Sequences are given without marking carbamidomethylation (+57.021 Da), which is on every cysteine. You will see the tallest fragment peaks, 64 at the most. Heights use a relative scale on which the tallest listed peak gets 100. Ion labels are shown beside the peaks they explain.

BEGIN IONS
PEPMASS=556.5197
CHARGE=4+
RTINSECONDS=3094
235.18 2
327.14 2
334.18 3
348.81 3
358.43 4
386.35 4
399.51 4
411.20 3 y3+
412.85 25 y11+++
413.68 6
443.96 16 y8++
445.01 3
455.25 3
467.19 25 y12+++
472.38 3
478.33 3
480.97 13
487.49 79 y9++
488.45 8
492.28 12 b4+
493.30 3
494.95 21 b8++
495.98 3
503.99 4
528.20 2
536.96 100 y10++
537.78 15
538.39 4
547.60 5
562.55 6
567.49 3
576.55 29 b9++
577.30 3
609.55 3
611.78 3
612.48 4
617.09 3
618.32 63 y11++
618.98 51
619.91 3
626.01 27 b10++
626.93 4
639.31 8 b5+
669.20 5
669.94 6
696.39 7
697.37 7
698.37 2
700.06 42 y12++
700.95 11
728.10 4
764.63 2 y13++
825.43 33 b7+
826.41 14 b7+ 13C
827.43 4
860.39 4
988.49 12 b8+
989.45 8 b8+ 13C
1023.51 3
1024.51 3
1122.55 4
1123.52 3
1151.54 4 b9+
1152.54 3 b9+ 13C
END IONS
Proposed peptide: KYAEFGEYYVSN(deam)GFGVVHR (90%)
Modified residues: deamidation on N12; Elemental formula: C104H143N25O30; Precursor mass error: +2.9 ppm; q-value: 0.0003; Protein: Phosphoglycerate kinase (pgk, U1F9C7); Protein positions: 136-154; Organism: Cutibacterium granulosum; Order not fixed by the main ion series: K1-E4, N12-V16, V17-R19

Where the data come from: The sample was obtained from Cutibacterium granulosum DSM 20700. Enzymatic digestion was performed using trypsin. MS/MS on Orbitrap Fusion Lumos, fragmentation by CID. Fragment tolerance: 0.5 m/z.